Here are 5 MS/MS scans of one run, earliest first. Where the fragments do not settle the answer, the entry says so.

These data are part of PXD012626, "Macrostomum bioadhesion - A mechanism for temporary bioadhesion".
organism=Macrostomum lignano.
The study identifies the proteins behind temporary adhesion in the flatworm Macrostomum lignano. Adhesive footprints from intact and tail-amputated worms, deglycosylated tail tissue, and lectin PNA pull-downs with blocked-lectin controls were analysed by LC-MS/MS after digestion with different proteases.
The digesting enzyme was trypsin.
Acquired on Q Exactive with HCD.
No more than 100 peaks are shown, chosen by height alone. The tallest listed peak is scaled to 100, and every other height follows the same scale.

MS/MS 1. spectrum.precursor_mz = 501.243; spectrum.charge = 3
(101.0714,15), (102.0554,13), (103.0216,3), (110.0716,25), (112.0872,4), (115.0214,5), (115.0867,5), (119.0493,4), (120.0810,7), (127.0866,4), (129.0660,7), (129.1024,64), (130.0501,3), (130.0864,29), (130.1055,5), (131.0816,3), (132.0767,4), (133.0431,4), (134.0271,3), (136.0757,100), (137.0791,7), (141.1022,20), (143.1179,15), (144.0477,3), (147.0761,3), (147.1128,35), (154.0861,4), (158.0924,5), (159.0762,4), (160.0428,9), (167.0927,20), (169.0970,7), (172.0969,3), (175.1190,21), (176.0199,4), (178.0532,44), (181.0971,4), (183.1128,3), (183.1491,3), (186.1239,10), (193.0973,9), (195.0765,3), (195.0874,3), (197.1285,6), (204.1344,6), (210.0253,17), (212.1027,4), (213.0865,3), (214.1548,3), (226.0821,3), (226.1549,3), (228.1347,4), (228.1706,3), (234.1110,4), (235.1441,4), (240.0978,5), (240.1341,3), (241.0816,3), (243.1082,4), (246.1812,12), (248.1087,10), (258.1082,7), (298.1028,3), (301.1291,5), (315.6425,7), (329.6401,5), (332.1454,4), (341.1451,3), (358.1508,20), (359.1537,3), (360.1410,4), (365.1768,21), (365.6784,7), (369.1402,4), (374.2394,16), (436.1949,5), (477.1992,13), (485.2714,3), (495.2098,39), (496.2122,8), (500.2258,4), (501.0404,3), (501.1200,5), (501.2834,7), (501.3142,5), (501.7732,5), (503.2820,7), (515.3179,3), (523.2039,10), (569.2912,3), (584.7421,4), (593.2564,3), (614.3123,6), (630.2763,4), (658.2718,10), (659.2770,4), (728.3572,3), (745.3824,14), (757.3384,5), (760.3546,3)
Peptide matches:
- YH(+57.02)HYVNQEGAVK - 30%
- (+57.02)-YHHYVNQEGAVK - 20%
- YHH(+57.02)YVNQEGAVK - 20%
The fragments leave the site open.
Fragment assignments for the leading candidate: Imm-Y (136.0757), y1-H2O (129.1024), b3 (495.2098), y1 (147.1128), y1-NH3 (130.0864), Imm-H (110.0716), b2 (358.1508), y4 (374.2394), Imm-Q (101.0714), y7 (745.3824), b3-H2O (477.1992), Imm-E (102.0554), y2 (246.1812), b3++ (248.1087), b4 (658.2718), b3 isotope (496.2122), internal GA (129.0660), Imm-Y isotope (137.0791), internal QE (258.1082), y5 (503.2820), y6-NH3 (614.3123), b5 (757.3384), internal HY (301.1291), b6++ (436.1949), b4++ (329.6401), internal QE-H2O (240.0978), y1-H2O isotope (130.1055), internal H(+57.02)H (332.1454), b9-NH3++ (584.7421), internal NQ (243.1082), b4 isotope (659.2770), internal GAV (228.1347), a4 (630.2763), b9++ (593.2564), y5-H2O (485.2714), b2 isotope (359.1537), y7-NH3 (728.3572), y2-H2O (228.1706)

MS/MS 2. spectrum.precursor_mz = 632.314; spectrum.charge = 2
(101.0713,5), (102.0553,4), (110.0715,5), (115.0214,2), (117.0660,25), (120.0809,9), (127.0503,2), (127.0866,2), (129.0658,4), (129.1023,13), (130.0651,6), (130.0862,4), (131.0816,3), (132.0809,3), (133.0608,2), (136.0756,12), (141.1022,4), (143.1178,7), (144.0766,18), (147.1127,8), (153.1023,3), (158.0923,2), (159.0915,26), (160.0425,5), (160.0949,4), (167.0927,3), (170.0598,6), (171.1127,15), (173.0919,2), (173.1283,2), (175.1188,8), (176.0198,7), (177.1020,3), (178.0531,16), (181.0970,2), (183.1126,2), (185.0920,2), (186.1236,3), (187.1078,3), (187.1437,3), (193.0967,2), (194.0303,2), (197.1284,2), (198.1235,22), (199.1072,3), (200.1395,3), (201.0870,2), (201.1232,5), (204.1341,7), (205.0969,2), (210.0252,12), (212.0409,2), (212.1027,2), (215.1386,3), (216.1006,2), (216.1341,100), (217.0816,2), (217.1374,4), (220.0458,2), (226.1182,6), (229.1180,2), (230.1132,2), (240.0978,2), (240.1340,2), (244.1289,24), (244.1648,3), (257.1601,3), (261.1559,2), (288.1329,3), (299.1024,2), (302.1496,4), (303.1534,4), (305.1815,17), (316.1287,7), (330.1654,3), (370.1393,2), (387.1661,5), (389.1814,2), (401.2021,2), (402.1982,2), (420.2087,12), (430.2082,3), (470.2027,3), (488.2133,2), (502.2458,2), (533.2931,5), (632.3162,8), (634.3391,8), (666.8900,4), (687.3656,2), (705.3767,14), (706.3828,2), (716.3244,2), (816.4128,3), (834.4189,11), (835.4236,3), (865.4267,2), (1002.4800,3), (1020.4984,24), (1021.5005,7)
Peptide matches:
- (+57.02)-SVWEATLDTGK - 70%
Fragment assignments: a2 (216.1341), Imm-W (159.0915), a1 (117.0660), y9 (1020.4984), b2 (244.1289), y3 (305.1815), y7 (705.3767), y1-H2O (129.1023), y4 (420.2087), y8 (834.4189), precursor++ (632.3162), y1 (147.1127), y6 (634.3391), y9 isotope (1021.5005), internal WE (316.1287), y2 (204.1341), b2-H2O (226.1182), internal WEA (387.1661), y5 (533.2931), internal LD-CO (201.1232), Imm-W isotope (160.0949), Imm-E (102.0553), a2 isotope (217.1374), y1-NH3 (130.0862), internal TL (215.1386), internal WE-CO (288.1329), y8 isotope (835.4236), y8-H2O (816.4128), y2-NH3 (187.1078), b3 (430.2082), internal TL-CO (187.1437), y2-H2O (186.1236), internal TLD (330.1654), y9-H2O (1002.4800), y7 isotope (706.3828), internal TL-H2O (197.1284), internal WEAT (488.2133), internal AT (173.0919), y7-H2O (687.3656), internal LD (229.1180), y4-H2O (402.1982), internal ATLD (401.2021), internal DT (217.0816), internal EA (201.0870)

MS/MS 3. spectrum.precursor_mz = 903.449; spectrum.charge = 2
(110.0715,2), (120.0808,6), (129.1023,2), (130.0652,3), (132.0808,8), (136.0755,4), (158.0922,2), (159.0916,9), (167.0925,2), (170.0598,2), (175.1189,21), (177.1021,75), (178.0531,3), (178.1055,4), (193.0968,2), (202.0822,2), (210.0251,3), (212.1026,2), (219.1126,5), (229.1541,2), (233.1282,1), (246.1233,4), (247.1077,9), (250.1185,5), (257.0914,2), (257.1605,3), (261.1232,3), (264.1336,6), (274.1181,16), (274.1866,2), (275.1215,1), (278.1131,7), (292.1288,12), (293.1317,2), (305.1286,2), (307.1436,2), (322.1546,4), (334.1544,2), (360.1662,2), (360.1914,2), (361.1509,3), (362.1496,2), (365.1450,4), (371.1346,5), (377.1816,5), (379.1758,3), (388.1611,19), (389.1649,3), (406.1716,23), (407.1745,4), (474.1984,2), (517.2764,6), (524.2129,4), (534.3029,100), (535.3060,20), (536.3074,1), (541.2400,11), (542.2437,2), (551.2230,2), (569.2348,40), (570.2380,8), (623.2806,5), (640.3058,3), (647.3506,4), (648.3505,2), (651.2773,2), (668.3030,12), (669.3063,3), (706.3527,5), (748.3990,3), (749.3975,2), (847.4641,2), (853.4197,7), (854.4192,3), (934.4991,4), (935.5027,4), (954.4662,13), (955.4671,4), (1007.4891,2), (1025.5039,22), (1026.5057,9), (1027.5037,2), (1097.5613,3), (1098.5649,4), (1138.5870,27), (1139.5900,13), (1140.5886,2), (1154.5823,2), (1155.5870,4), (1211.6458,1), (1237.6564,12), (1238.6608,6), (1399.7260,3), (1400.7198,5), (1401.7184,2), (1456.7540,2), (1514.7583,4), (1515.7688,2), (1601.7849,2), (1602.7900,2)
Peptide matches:
- (+57.02)-FSNYVIATFGDPYVR - 90%
Cleavages seen: 12 of 14
Fragment assignments: y4 (534.3029), a1 (177.1021), b4 (569.2348), y10 (1138.5870), b3 (406.1716), y9 (1025.5039), y1 (175.1189), y4 isotope (535.3060), b3-H2O (388.1611), b2-H2O (274.1181), y8 (954.4662), y10 isotope (1139.5900), b2 (292.1288), b5 (668.3030), y11 (1237.6564), a4 (541.2400), y9 isotope (1026.5057), b4 isotope (570.2380), y7 (853.4197), internal NY (278.1131), y11 isotope (1238.6608), a2 (264.1336), y4-NH3 (517.2764), Imm-F (120.0808), y6 (706.3527), y12 (1400.7198), internal NY-CO (250.1185), internal NYV (377.1816), Imm-Y (136.0755), a1 isotope (178.1055), b3 isotope (407.1745), y13 (1514.7583), internal SNY (365.1450), y8 isotope (955.4671), b5 isotope (669.3063), internal PY (261.1232), y2-NH3 (257.1605), a5 (640.3058), y7 isotope (854.4192), b3-H2O isotope (389.1649), y13 isotope (1515.7688), y12 isotope (1401.7184), a4 isotope (542.2437), y10 2nd isotope (1140.5886), b4-H2O (551.2230), internal SN (202.0822), y1-NH3 (158.0922), y9 2nd isotope (1027.5037), y2 (274.1866), y14 isotope (1602.7900), b5-NH3 (651.2773), internal PYV (360.1914), y14 (1601.7849), b2 isotope (293.1317), y9-H2O (1007.4891), y4 2nd isotope (536.3074), b2-H2O isotope (275.1215), internal PY-CO (233.1282)

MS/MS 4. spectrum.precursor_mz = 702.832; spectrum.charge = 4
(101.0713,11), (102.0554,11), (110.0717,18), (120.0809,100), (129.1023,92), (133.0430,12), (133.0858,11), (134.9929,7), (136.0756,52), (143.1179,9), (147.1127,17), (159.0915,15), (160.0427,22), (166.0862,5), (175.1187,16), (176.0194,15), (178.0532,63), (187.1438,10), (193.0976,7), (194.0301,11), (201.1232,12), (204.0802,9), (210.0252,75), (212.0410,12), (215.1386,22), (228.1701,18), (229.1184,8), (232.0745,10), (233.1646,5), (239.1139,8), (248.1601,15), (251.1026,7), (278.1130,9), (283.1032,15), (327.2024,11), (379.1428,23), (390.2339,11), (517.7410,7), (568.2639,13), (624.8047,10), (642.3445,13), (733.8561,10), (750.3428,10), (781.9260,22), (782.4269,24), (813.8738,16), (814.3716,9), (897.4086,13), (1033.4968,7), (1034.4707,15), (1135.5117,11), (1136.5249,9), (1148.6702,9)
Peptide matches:
- LKGDLDYNNFC(+57.02)AFITHFC(+57.02)AEAATK with an M+2 precursor - 99%
Cleavages seen: 12 of 23
Fragment assignments: Imm-F (120.0809), y1-H2O (129.1023), Imm-Y (136.0756), internal FC(+57.02)A (379.1428), Imm-H (110.0717), y1 (147.1127), y14++ (813.8738), y9 (1034.4707), y2 (248.1601), b6 (642.3445), y8 (897.4086), y10++ (568.2639), Imm-C(cam) (133.0430), Imm-E (102.0554), y4 (390.2339), y10 (1135.5117), y13++ (733.8561), y7 (750.3428), y11++ (624.8047), y14++ isotope (814.3716), y10 isotope (1136.5249), y9++ (517.7410), b9 (1033.4968)

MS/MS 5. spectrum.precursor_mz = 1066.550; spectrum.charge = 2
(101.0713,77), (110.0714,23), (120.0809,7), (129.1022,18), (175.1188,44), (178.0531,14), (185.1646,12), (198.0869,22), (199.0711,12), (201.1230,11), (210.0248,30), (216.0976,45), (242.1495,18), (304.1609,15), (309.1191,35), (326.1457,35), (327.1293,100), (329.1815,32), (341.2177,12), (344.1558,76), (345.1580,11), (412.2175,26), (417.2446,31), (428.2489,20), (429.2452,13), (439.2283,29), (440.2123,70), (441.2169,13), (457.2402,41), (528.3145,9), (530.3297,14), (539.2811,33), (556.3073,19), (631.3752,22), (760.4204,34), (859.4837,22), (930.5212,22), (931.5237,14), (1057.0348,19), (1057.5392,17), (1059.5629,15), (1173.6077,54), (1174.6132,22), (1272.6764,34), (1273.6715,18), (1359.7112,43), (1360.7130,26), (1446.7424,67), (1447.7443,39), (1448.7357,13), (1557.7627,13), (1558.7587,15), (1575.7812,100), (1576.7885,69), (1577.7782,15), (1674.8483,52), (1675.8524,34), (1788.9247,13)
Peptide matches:
- QSQLVESSVNEAVETILER with an M+1 precursor - 99%
Cleavages seen: 17 of 18
Fragment assignments: y14 (1575.7812), b3-NH3 (327.1293), a1 (101.0713), b3 (344.1558), b4-NH3 (440.2123), y14 isotope (1576.7885), y13 (1446.7424), y10 (1173.6077), y15 (1674.8483), b2 (216.0976), y1 (175.1188), y12 (1359.7112), b4 (457.2402), y13 isotope (1447.7443), b3-H2O (326.1457), y6 (760.4204), y11 (1272.6764), y15 isotope (1675.8524), b5-NH3 (539.2811), internal SQL (329.1815), y3 (417.2446), b4-H2O (439.2283), y12 isotope (1360.7130), y10 isotope (1174.6132), b2-H2O (198.0869), y8 (930.5212), y5 (631.3752), y7 (859.4837), internal SQLV (428.2489), precursor-H2O++ (1057.0348), b5 (556.3073), internal QL (242.1495), y11 isotope (1273.6715), precursor-H2O++ isotope (1057.5392), y9 (1059.5629), y14 2nd isotope (1577.7782), y2 (304.1609), y14-NH3 (1558.7587), y4 (530.3297), y8 isotope (931.5237), y14-H2O (1557.7627), b4-NH3 isotope (441.2169), y13 2nd isotope (1448.7357), a4 (429.2452), b2-NH3 (199.0711), internal QLV (341.2177), b3 isotope (345.1580), a5 (528.3145)